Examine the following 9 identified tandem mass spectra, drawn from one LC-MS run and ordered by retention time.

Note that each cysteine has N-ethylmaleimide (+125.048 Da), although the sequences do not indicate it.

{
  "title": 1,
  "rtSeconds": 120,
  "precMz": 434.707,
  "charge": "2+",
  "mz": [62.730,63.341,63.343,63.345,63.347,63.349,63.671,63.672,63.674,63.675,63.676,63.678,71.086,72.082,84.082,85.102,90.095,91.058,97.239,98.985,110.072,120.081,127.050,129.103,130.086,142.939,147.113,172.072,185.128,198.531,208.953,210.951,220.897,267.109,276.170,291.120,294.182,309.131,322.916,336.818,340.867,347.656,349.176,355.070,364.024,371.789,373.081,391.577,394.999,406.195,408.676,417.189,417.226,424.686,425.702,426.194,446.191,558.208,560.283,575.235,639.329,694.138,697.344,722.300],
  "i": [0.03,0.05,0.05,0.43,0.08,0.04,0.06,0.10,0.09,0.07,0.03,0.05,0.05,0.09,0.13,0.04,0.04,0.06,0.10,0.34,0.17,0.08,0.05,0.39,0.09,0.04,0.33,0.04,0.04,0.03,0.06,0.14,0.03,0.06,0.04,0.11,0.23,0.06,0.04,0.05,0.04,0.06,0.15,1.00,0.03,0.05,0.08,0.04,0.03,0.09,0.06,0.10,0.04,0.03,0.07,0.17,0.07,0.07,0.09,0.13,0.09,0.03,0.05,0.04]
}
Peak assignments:
147.113 → y1 +K
294.182 → y2 +F
560.283 → y4 +HE
697.344 → y5 +H
349.176 → y5(2+)
406.195 → y6(2+) +N
172.072 → b2 +GN
309.131 → b3 +H
446.191 → b4 +H
575.235 → b5 +E
722.300 → b6 +F
129.103 → y1-H2O
130.086 → y1-NH3
276.170 → y2-H2O
291.120 → b3-H2O
558.208 → b5-NH3
425.702 → p-H2O(2+)
426.194 → p-NH3(2+)
84.082 → immonium K-NH3
110.072 → immonium H
120.081 → immonium F
Candidate sequences:
  GNHHEFK	confident
Intensity explained: 39%
Protein match: Vacuolar protein sorting-associated protein 26 (Vps26, Q9W552)
Order taken from the database: none

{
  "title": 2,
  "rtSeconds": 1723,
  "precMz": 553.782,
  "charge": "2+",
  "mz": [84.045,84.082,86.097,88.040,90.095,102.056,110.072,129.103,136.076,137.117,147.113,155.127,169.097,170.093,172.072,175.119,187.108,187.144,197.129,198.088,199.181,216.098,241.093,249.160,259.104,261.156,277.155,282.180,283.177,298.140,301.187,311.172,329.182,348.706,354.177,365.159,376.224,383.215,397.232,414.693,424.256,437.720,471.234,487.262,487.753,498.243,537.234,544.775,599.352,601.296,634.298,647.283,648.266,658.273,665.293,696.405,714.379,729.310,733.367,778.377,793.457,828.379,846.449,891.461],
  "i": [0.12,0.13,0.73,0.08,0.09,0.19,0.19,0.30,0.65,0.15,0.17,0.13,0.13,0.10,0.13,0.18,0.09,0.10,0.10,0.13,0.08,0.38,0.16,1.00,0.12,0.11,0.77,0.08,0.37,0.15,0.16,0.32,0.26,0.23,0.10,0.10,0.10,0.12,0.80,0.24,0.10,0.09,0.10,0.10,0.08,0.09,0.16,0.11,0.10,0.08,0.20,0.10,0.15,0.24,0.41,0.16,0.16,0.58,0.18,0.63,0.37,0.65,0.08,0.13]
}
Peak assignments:
147.113 → y1 +K
261.156 → y2 +N
537.234 → y4 +M(ox)E
665.293 → y5 +Q
778.377 → y6 +I
891.461 → y7 +L
216.098 → b3 +GGT
329.182 → b4 +L
129.103 → y1-H2O
601.296 → y5-CH4SO
647.283 → y5-H2O
648.266 → y5-NH3
714.379 → y6-CH4SO
437.720 → y7-NH3(2+)
487.753 → y8-H2O(2+)
198.088 → b3-H2O
311.172 → b4-H2O
424.256 → b5-H2O
301.187 → a4
544.775 → p-H2O(2+)
84.045 → immonium E-H2O
84.082 → immonium K-NH3
86.097 → immonium L/I
102.056 → immonium E
Candidate sequences:
  GGTLIQM(ox)ENK	confident
Intensity explained: 36%
Order taken from the database: G1-T3, M7-E8

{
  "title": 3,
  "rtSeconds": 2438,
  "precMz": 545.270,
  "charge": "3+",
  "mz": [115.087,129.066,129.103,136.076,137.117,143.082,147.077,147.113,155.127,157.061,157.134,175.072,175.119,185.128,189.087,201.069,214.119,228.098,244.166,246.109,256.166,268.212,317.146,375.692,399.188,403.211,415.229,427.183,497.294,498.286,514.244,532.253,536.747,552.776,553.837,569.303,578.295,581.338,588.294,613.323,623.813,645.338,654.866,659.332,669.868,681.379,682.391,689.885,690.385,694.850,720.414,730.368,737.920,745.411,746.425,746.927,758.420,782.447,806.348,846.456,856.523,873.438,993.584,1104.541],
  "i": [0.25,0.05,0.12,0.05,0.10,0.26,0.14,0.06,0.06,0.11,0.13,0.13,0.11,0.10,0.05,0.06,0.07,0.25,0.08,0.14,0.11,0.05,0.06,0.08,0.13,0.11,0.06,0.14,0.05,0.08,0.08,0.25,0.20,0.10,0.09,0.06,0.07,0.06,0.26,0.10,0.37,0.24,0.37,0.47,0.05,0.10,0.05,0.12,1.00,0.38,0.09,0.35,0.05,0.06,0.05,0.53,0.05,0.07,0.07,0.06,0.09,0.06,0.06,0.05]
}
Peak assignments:
175.119 → y1 +R
745.411 → y6
846.456 → y7 +T
1104.541 → y9 +EE
552.776 → y9(2+)
588.294 → y10(2+) +A
623.813 → y11(2+) +A
659.332 → y12(2+) +A
694.850 → y13(2+) +A
730.368 → y14(2+) +A
175.072 → b2 +SS
246.109 → b3 +A
317.146 → b4 +A
157.061 → b2-H2O
228.098 → b3-H2O
147.077 → a2
214.119 → int(AAA)
Candidate sequences:
  SSAAAAAEETSHAFKR	confident
Intensity explained: 34%
Protein match: Broad-complex core protein isoforms 1/2/3/4/5 (br, Q01295)
Order taken from the database: S11-K15

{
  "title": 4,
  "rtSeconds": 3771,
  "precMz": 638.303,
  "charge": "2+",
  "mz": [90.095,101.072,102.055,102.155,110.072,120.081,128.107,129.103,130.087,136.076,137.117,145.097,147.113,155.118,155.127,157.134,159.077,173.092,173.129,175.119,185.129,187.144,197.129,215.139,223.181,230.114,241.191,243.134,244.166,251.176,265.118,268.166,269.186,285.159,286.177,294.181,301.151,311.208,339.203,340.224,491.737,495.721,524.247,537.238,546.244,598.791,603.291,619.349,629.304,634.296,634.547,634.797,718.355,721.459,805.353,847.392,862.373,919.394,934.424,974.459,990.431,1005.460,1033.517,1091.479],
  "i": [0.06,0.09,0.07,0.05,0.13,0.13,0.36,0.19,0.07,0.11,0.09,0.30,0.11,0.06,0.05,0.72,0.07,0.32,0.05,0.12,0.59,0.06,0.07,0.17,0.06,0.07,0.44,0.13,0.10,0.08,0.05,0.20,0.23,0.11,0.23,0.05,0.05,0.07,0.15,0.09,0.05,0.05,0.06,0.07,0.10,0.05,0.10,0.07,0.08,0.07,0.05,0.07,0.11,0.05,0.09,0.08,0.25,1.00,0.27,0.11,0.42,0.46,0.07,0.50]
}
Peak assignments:
175.119 → y1 +R
603.291 → y4 +CSL
805.353 → y6 +SD
862.373 → y7 +G
919.394 → y8 +G
990.431 → y9 +A
495.721 → y9(2+)
1091.479 → y10 +T
546.244 → y10(2+)
185.129 → b2 +AI
286.177 → b3 +T
537.238 → y10-H2O(2+)
268.166 → b3-H2O
339.203 → b4-H2O
157.134 → a2
629.304 → p-H2O(2+)
145.097 → int(TA-CO)
173.092 → int(TA)
187.144 → int(IT-CO)
197.129 → int(IT-H2O)
215.139 → int(IT)
230.114 → int(TAG)
Candidate sequences:
  AITAGGSDCSLR	confident
Intensity explained: 54%
Protein match: LD17611p (U3-55K, Q8MSW9)
Order taken from the database: A1-I2, S7-D8, C9-L11

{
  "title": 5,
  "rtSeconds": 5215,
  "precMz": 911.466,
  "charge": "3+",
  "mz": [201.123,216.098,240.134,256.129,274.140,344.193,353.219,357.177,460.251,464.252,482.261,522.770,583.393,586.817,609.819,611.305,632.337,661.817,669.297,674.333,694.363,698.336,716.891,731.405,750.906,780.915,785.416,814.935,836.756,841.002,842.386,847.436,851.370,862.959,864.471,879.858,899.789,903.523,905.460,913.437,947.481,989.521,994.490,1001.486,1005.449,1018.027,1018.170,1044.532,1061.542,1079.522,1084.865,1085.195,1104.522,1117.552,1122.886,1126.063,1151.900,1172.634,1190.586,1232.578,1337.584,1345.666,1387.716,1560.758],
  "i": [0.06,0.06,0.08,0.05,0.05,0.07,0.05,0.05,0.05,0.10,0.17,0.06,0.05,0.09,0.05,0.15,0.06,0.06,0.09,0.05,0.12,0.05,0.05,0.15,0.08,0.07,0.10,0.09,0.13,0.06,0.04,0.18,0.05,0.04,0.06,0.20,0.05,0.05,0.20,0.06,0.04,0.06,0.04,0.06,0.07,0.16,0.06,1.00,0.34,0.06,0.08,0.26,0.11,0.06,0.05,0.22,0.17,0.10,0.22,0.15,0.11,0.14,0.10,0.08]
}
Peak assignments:
632.337 → y5
731.405 → y6 +V
947.481 → y8 +TD
1044.532 → y9 +P
522.770 → y9(2+)
1172.634 → y10 +K
586.817 → y10(2+)
1387.716 → y12 +SQ
694.363 → y12(2+)
750.906 → y13(2+) +I
814.935 → y14(2+) +Q
864.471 → y15(2+) +V
989.521 → y17(2+) +SY
1018.027 → y18(2+) +G
1061.542 → y19(2+) +S
1126.063 → y20(2+) +E
1190.586 → y21(2+) +E
836.756 → y22(3+) +K
353.219 → b3 +(pyro)-QIK
482.261 → b4 +E
611.305 → b5 +E
698.336 → b6 +S
842.386 → b8 +GS
1005.449 → b9 +Y
1104.522 → b10 +V
1232.578 → b11 +Q
1345.666 → b12 +I
1560.758 → b14 +SQ
1001.486 → b18(2+)
1117.552 → y20-NH3(2+)
464.252 → b4-H2O
905.460 → p-H2O(3+)
201.123 → int(IS)
216.098 → int(SQ)
344.193 → int(SQK)
Candidate sequences:
  (pyro)-QIKEESGSYVQISQKPTDVSLQER	confident
Intensity explained: 67%
Order taken from the database: Q1-I2, S13-Q14, T17-D18, S20-R24

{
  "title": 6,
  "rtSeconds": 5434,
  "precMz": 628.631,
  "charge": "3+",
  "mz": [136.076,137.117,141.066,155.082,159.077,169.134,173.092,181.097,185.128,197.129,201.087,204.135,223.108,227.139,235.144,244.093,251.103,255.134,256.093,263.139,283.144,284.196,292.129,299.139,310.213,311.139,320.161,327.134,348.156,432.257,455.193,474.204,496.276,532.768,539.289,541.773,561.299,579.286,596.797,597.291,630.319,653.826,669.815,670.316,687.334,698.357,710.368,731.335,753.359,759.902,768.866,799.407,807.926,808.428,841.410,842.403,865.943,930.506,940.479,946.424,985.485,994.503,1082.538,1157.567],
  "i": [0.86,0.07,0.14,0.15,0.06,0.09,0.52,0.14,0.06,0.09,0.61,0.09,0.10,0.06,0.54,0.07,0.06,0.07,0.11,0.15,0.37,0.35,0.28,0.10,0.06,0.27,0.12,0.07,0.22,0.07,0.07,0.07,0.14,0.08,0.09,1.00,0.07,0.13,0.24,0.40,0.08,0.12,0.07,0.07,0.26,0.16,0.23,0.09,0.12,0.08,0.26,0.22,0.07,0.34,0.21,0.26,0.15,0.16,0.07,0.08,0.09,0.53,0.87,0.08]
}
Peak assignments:
432.257 → y4
561.299 → y5 +E
698.357 → y6 +H
799.407 → y7 +T
985.485 → y8 +W
1082.538 → y9 +P
541.773 → y9(2+)
687.334 → y11(2+) +YQ
768.866 → y12(2+) +Y
842.403 → y13(2+) +F
201.087 → b2 +AE
348.156 → b3 +F
532.768 → y9-H2O(2+)
596.797 → y10-H2O(2+)
597.291 → y10-NH3(2+)
173.092 → a2
320.161 → a3
283.144 → int(FY-CO)
292.129 → int(YQ)
299.139 → int(YY-CO)
311.139 → int(FY)
327.134 → int(YY)
455.193 → int(YYQ)
474.204 → int(FYY)
136.076 → immonium Y
Candidate sequences:
  AEFYYQPWTHEAVSR	confident
Intensity explained: 58%
Protein match: Brahma-associated protein of 60 kDa (Bap60, Q9VYG2)
Order taken from the database: A1-E2, Y5-Q6, A12-R15

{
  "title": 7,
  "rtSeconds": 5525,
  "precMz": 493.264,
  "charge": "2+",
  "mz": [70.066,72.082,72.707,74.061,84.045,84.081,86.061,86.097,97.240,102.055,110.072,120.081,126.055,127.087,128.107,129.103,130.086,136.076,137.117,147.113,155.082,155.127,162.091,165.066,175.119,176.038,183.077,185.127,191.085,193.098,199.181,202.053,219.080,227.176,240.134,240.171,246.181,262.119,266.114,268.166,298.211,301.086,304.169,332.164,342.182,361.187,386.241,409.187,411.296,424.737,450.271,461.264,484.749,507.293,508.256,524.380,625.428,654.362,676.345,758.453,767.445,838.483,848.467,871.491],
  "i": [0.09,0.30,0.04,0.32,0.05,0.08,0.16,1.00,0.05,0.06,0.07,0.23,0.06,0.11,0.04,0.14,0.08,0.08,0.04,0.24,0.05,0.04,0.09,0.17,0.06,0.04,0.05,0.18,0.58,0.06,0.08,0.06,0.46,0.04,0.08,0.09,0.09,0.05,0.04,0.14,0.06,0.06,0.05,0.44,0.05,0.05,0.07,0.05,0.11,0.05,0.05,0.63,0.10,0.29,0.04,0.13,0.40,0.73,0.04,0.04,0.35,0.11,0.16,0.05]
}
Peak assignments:
147.113 → y1 +K
246.181 → y2 +V
450.271 → y4 +GF
507.293 → y5 +G
654.362 → y6 +F
767.445 → y7 +I
838.483 → y8 +A
219.080 → b2 +M(ox)A
332.164 → b3 +I
129.103 → y1-H2O
130.086 → y1-NH3
155.082 → b2-CH4SO
268.166 → b3-CH4SO
676.345 → b7-CH4SO
191.085 → a2
304.169 → a3
461.264 → p-CH4SO(2+)
484.749 → p-NH3(2+)
185.127 → int(AI)
262.119 → int(FGG)
361.187 → int(GGFV)
409.187 → int(FGGF)
72.082 → immonium V
84.081 → immonium K-NH3
86.097 → immonium L/I
120.081 → immonium F
Candidate sequences:
  M(ox)AIFGGFVK	confident
Intensity explained: 67%
Protein match: Sorting nexin 6, isoform B (Snx6, M9NDI3)
Order taken from the database: G6-F7

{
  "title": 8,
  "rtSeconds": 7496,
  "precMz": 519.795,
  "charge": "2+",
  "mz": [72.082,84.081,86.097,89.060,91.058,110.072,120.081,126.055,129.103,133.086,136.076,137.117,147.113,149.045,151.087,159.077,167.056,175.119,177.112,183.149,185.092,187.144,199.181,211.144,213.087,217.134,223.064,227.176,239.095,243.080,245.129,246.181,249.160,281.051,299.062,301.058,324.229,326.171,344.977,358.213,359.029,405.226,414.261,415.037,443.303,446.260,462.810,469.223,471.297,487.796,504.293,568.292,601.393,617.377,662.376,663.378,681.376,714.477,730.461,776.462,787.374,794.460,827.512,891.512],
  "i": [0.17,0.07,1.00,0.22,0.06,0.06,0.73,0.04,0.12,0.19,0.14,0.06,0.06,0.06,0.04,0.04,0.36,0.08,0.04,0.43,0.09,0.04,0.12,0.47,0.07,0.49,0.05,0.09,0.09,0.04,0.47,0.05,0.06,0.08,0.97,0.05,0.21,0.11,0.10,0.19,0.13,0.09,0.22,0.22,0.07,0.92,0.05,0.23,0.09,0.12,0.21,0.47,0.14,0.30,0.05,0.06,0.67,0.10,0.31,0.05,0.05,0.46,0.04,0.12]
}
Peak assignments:
175.119 → y1 +R
469.223 → y3 +FM(ox)
568.292 → y4 +V
681.376 → y5 +L
794.460 → y6 +L
891.512 → y7 +P
446.260 → y7(2+)
245.129 → b2 +FP
358.213 → b3 +L
471.297 → b4 +L
405.226 → y3-CH4SO
504.293 → y4-CH4SO
617.377 → y5-CH4SO
730.461 → y6-CH4SO
827.512 → y7-CH4SO
414.261 → y7-CH4SO(2+)
217.134 → a2
443.303 → a4
487.796 → p-CH4SO(2+)
183.149 → int(PL-CO)
199.181 → int(LL-CO)
211.144 → int(PL)
227.176 → int(LL)
324.229 → int(PLL)
72.082 → immonium V
86.097 → immonium L/I
120.081 → immonium F
Candidate sequences:
  FPLLVFM(ox)R	confident
Intensity explained: 68%
Protein match: Gamma-tubulin complex component 4 homolog (Grip75, Q9VKU7)
Order taken from the database: F6-M7

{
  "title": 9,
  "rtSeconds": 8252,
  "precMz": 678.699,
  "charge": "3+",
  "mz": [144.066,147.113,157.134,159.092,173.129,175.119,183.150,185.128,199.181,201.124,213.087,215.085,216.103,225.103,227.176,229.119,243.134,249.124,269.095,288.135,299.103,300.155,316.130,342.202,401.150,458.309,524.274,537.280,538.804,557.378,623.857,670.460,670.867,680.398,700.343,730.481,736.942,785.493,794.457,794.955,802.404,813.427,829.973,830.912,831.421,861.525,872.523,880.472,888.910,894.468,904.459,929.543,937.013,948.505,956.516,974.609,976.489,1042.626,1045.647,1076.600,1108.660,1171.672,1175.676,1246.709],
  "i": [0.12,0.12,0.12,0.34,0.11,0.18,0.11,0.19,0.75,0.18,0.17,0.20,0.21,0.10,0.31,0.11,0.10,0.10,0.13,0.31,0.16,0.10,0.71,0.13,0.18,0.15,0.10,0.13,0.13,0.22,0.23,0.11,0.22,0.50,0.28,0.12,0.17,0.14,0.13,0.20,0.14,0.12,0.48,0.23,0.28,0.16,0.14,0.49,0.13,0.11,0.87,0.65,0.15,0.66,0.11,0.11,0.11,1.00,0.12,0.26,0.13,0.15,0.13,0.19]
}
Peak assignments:
147.113 → y1 +K
730.481 → y7
861.525 → y8 +M
974.609 → y9 +L
1045.647 → y10 +A
904.459 → y17(2+)
227.176 → b2 +II
199.181 → a2
Candidate sequences:
  IIFGGGCSEALMATAVLKK	probable
Intensity explained: 17%
Protein match: T-complex protein 1 subunit beta (CCT2, Q9W392)
Order taken from the database: F3-E9, A13-K18

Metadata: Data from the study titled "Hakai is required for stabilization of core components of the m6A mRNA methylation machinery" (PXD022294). Material from Drosophila melanogaster was analysed. The study asks how the E3 ubiquitin ligase Hakai contributes to the m6A mRNA methyltransferase complex in Drosophila S2R+ cells. Proteome analyses compared Hakai-depleted cells with lacZ dsRNA control cells using SILAC forward and reverse label swaps, and label-free proteomes were acquired for control knockdowns. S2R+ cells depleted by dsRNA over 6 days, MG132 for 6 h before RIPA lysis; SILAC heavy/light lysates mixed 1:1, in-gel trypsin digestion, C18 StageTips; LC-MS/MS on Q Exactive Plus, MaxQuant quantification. Sample details: strain: S2R+; material: cells; silac mix: Hakai knockdown (heavy) vs lacZ control knockdown (light), forward. Cleaved with trypsin. Spectra from Q Exactive Plus, fragmentation method HCD.